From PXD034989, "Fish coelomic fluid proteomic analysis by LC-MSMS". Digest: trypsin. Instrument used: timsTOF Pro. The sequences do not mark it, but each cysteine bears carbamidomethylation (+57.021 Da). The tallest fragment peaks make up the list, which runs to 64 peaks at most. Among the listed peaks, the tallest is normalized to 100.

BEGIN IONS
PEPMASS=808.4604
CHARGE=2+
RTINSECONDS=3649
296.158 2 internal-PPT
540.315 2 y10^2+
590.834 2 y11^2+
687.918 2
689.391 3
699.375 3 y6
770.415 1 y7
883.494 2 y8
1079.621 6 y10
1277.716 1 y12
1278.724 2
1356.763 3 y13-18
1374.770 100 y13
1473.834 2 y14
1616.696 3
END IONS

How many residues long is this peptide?
Residue count: 16.

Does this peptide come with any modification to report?
No, there is none to report.

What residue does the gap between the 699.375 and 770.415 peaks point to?
The gap equals 71.040 and corresponds to alanine (A), which has a residue mass of 71.037.

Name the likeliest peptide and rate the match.
AAVPPTPVIAPIQEGR
Reliability: firm, 99%

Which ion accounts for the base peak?
m/z 1374.770, ion y13, the last 13 residues (PPTPVIAPIQEGR), charge 1+.

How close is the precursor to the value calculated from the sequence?
Error -1.9 ppm vs. calculated m/z 808.4619.

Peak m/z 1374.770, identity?
The ion at m/z 1374.770 is y13, corresponding to the last 13 residues (PPTPVIAPIQEGR), charge 1+.

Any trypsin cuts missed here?
The peptide contains none.